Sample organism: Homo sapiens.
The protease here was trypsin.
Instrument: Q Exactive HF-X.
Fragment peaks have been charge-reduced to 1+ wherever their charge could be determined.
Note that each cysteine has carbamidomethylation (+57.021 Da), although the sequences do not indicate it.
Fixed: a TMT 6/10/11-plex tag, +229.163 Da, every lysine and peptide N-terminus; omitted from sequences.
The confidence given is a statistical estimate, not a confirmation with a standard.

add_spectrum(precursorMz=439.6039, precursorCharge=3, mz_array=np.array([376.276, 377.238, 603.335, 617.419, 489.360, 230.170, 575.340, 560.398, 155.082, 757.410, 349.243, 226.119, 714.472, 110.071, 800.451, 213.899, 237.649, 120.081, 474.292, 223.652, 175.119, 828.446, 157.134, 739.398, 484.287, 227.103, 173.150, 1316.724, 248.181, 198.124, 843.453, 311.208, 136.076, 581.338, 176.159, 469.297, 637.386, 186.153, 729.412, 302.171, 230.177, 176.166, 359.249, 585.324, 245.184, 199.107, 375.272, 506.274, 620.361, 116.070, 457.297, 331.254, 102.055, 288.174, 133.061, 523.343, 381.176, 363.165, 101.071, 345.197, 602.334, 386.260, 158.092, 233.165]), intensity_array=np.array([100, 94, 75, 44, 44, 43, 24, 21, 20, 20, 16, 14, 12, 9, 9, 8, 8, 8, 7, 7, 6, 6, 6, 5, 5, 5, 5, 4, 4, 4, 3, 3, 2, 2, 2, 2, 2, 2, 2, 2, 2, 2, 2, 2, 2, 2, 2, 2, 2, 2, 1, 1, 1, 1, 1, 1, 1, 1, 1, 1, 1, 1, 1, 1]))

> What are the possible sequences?
FPEPGAIK
Confidence: almost certain, 99%
Alternative assignments: none close

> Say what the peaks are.
376.276  y1 +K
489.360  y2 +I
245.184  y2²⁺
560.398  y3 +A
617.419  y4 +G
714.472  y5 +P
377.238  b1 +F
474.292  b2 +P
603.335  b3 +E
757.410  b5 +PG
828.446  b6 +A
359.249  y1-NH3
585.324  b3-H2O
739.398  b5-H2O
349.243  a1
575.340  a3
729.412  a5
800.451  a6
155.082  internal PG
199.107  internal PE-CO
226.119  internal PGA
227.103  internal PE
381.176  internal PEPG
102.055  imm E
120.081  imm F
230.170  intact tag

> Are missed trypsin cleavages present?
Missed sites: 0.